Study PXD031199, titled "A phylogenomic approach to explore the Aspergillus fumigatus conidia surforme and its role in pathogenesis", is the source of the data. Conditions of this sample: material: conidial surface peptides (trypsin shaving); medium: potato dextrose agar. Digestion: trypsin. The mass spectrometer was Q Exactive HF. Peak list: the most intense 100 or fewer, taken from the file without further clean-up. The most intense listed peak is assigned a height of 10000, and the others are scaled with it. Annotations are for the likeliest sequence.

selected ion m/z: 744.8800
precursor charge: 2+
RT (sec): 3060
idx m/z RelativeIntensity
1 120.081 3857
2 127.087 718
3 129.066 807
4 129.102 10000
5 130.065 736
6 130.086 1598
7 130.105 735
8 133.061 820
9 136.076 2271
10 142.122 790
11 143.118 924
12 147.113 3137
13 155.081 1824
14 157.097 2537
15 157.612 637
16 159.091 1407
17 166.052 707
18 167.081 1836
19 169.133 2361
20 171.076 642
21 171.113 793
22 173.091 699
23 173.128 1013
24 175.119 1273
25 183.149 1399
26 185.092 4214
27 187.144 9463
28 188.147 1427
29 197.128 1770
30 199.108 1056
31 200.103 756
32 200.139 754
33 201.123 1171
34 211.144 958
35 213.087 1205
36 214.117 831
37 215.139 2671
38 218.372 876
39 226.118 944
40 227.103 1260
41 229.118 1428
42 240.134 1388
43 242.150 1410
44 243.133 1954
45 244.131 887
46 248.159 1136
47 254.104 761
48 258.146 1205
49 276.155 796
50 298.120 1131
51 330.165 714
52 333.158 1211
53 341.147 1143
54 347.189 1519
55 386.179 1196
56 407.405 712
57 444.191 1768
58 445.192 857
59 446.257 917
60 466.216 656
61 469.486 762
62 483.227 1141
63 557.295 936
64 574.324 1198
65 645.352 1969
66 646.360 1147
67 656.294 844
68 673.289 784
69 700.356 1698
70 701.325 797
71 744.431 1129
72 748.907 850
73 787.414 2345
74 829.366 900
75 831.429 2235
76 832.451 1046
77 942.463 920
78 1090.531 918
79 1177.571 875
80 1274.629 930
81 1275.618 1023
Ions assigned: [(129.102, "y_1-H2O"), (147.113, "y_1"), (831.429, "y_7"), (645.352, "y_6"), (130.086, "y_1-NH3"), (347.189, "y_3"), (159.091, "W immonium"), (258.146, "y_2-H2O"), (574.324, "y_5"), (201.123, "b_2"), (646.360, "y_6 isotope"), (173.128, "a_2"), (557.295, "y_5-NH3"), (942.463, "y_8-NH3"), (1090.531, "y_9"), (446.257, "y_4"), (276.155, "y_2"), (130.105, "y_1-H2O isotope"), (330.165, "y_3-NH3")]
Top candidate: SIPTMQWAQVAEK - 99%
Mods: none
Explained intensity: 28%
Cleavages seen: 9 of 12
From protein: alcohol dehydrogenase (ALT_2781, A0AAN5YWL2)
Residues: 5-17
Measured neutral mass: 1487.745 Da
Termini: one end was not made by the enzyme
Order not fixed by the main ion series: S1-I2, P3-T4, M5-Q6